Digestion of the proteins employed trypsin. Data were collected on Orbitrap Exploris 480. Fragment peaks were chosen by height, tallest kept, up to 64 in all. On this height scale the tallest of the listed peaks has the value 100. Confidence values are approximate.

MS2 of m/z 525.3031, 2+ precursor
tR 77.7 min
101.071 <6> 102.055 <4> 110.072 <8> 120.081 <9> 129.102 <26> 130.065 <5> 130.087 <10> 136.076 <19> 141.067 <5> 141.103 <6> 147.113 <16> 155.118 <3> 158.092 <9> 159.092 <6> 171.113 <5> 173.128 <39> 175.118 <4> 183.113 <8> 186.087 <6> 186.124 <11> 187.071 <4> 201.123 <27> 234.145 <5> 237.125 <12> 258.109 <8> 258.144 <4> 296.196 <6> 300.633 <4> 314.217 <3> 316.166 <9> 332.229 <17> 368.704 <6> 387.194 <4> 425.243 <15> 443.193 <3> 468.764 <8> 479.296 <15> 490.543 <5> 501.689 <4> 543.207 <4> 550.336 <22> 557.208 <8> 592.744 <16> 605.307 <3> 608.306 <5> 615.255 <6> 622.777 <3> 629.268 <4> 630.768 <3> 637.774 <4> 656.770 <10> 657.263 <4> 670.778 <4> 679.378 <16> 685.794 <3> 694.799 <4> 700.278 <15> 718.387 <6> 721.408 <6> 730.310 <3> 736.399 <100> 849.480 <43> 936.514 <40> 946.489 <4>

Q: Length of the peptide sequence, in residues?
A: 9 amino acid residues.

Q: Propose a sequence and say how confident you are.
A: LSLGEAFK(+57.02)K
Confidence in the match: 0.90

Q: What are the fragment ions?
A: Imm-E = 102.055 | Imm-F = 120.081 | y1-18 = 129.102 | y1-17 = 130.087 | y1 = 147.113 | internal-LG = 171.113 | a2 = 173.128 | b2-18 = 183.113 | internal-GE = 187.071 | b2 = 201.123 | internal-GEA = 258.109 | internal-SLG = 258.144 | b3-18 = 296.196 | y2-18 = 314.217 | y2 = 332.229 | y6(2+) = 368.704 | y7(2+) = 425.243 | y8(2+) = 468.764 | y3 = 479.296 | y4 = 550.336 | y5 = 679.378 | b7 = 718.387 | y6 = 736.399 | y7 = 849.480 | y8 = 936.514

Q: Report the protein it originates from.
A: Cytochrome b-c1 complex subunit 1, mitochondrial (COR1, P07256), residues 401 to 409.

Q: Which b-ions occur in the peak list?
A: b2 and b7.

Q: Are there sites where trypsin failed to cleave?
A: Count: 0.